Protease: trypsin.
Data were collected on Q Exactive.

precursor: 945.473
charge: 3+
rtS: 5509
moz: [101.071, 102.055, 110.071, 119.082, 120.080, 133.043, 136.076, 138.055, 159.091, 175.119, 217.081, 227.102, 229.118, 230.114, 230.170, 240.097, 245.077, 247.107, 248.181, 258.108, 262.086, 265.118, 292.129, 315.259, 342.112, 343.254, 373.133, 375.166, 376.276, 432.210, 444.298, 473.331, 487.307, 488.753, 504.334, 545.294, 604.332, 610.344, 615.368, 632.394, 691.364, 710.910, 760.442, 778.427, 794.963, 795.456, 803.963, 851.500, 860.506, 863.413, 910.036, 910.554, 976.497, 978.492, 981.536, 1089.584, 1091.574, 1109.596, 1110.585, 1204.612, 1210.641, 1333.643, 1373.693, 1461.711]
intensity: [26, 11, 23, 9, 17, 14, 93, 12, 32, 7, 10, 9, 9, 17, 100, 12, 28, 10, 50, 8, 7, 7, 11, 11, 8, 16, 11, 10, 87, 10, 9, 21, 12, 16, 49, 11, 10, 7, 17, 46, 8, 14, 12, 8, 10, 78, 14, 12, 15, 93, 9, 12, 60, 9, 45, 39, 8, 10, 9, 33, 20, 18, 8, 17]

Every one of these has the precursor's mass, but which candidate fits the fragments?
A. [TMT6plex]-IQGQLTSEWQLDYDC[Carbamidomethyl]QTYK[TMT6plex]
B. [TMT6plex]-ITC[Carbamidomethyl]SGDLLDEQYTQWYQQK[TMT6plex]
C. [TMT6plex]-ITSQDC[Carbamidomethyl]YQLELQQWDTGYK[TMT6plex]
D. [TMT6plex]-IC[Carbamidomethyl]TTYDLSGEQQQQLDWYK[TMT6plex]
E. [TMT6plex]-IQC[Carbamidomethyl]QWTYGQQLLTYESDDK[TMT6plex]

Best fit: B

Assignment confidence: 99%
Ions assigned:
* 376.276 = y1
* 504.334 = y2
* 632.394 = y3
* 795.456 = y4
* 981.536 = y5
* 1109.596 = y6
* 1210.641 = y7
* 1373.693 = y8
* 343.254 = b1
* 444.298 = b2
* 604.332 = b3
* 691.364 = b4
* 863.413 = b6
* 976.497 = b7
* 1089.584 = b8
* 1204.612 = b9
* 1333.643 = b10
* 1461.711 = b11
* 487.307 = y2-NH3
* 615.368 = y3-NH3
* 778.427 = y4-NH3
* 315.259 = a1
* 217.081 = DE-CO internal
* 229.118 = DL internal
* 230.114 = TQ internal
* 240.097 = EQ-H2O internal
* 245.077 = DE internal
* 247.107 = YT-H2O internal
* 258.108 = EQ internal
* 262.086 = TC[Carbamidomethyl] internal
* 265.118 = YT internal
* 292.129 = QY internal
* 373.133 = DEQ internal
* 101.071 = imm. Q
* 102.055 = imm. E
* 133.043 = imm. C(cam)
* 136.076 = imm. Y
* 159.091 = imm. W
* 230.170 = tag ion